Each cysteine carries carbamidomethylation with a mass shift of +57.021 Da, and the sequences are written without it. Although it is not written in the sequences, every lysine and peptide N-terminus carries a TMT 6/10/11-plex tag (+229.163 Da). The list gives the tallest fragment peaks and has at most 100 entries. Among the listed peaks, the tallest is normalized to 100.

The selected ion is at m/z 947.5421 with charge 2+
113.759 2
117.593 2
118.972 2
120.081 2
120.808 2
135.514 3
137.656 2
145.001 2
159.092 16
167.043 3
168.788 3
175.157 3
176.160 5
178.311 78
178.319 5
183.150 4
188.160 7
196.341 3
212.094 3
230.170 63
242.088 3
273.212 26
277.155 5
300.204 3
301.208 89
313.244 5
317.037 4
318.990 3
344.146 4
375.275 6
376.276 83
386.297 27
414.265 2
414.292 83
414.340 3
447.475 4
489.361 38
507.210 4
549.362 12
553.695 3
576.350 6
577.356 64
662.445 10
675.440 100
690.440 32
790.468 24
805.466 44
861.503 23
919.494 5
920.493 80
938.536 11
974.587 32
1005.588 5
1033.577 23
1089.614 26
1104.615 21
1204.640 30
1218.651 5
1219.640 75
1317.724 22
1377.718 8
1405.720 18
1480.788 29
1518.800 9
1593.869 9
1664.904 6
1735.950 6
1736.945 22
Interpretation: AIYIDDLADWIK (99%)
Elemental formula: C84[13C]8H142N16[15N]2O24
Precursor error: +2.3 ppm
Bond coverage: 11 of 11
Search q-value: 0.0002
Neutral mass: 1893.070 Da
Order not fixed by the main ion series: none
Peak identities: 376.276 is y1 | 489.361 is y2 | 675.440 is y3 | 790.468 is y4 | 861.503 is y5 | 974.587 is y6 | 1089.614 is y7 | 1204.640 is y8 | 1317.724 is y9 | 1480.788 is y10 | 1593.869 is y11 | 301.208 is b1 | 414.292 is b2 | 577.356 is b3 | 690.440 is b4 | 805.466 is b5 | 920.493 is b6 | 1033.577 is b7 | 1104.615 is b8 | 1219.640 is b9 | 1405.720 is b10 | 1518.800 is b11 | 273.212 is a1 | 386.297 is a2 | 549.362 is a3 | 662.445 is a4 | 1005.588 is a7 | 1377.718 is a10 | 938.536 is parent-H2O²⁺ | 277.155 is internal IY | 344.146 is internal IDD | 507.210 is internal YIDD | 159.092 is imm W | 230.170 is cleaved tag

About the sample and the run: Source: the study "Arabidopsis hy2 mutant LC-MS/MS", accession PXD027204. The sample was sourced from Arabidopsis thaliana. Seedlings lysed in urea/SDS buffer, FASP digestion, TMT6 labelling, offline pre-fractionation on Ultimate 3000, nano-LC-MS/MS on Orbitrap Fusion Lumos with EASY-nLC; Proteome Discoverer 2.1 and Scaffold Q+. Protein cleavage by trypsin. The peptide ions were fragmented by HCD; the mass spectrometer was Orbitrap Fusion Lumos.